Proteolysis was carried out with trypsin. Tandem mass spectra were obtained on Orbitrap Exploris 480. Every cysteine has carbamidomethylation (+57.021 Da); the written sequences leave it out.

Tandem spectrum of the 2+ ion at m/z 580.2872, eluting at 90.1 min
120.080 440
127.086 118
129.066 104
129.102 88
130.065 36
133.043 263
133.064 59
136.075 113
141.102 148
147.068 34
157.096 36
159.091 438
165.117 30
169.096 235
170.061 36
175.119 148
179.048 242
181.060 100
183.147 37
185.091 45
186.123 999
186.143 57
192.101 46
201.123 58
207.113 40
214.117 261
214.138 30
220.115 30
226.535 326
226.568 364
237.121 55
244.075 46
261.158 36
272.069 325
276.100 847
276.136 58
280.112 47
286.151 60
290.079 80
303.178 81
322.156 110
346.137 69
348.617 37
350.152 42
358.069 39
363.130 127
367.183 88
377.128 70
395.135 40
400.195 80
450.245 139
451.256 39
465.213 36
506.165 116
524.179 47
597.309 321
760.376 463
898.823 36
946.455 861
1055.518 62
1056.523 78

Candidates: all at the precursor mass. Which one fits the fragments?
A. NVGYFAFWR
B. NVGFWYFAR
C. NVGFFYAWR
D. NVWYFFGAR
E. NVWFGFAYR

Final answer: D, NVWYFFGAR. A count of matched b and y ions gives 3 for A, 3 for B, 3 for C, 8 for D and 5 for E.

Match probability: 99%
Fragment matches:
120.080  immonium F
129.066  internal GA
136.075  immonium Y
159.091  immonium W
175.119  y1
186.123  a2
214.117  b2
276.136  internal FGA
286.151  y3-NH3
303.178  y3
400.195  b3
450.245  y4
465.213  y7-NH3^2
597.309  y5
760.376  y6
946.455  y7